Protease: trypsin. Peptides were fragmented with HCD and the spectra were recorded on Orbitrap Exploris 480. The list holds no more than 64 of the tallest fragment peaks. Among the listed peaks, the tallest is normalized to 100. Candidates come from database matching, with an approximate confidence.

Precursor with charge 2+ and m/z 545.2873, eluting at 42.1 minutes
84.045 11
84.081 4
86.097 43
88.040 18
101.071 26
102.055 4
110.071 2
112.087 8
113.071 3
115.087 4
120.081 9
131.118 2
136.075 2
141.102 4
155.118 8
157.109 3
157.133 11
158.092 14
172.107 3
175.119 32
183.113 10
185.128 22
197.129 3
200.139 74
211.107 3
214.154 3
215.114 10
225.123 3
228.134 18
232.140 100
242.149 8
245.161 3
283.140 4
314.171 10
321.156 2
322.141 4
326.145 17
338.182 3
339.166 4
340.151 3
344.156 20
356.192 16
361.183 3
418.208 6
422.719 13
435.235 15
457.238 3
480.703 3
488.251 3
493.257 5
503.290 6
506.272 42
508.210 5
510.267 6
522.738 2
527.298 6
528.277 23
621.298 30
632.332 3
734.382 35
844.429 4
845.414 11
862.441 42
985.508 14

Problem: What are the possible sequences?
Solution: NLQLDAPYR - firm, 99%

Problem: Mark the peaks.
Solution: 200.139: a2; 86.097: imm(L/I); 506.272: y4; 862.441: y7; 734.382: y6; 175.119: y1; 621.298: y5; 101.071: imm(Q); 228.134: b2; 88.040: imm(D); 356.192: b3; 435.235: y3; 158.092: y1-NH3; 422.719: y7-H2O 2+; 84.045: imm(Q-NH3); 845.414: y7-NH3; 242.149: internal LQ; 112.087: imm(R-NH3); 418.208: y3-NH3; 844.429: y7-H2O; 339.166: b3-NH3; 338.182: y2; 157.109: y1-H2O; 214.154: internal LQ-CO; 211.107: b2-NH3; 321.156: y2-NH3; 136.075: imm(Y)

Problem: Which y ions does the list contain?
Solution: y1, y2, y3, y4, y5, y6 and y7.

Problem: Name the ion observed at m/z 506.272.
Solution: m/z 506.272 = y4; the last 4 residues (APYR), charge 1+.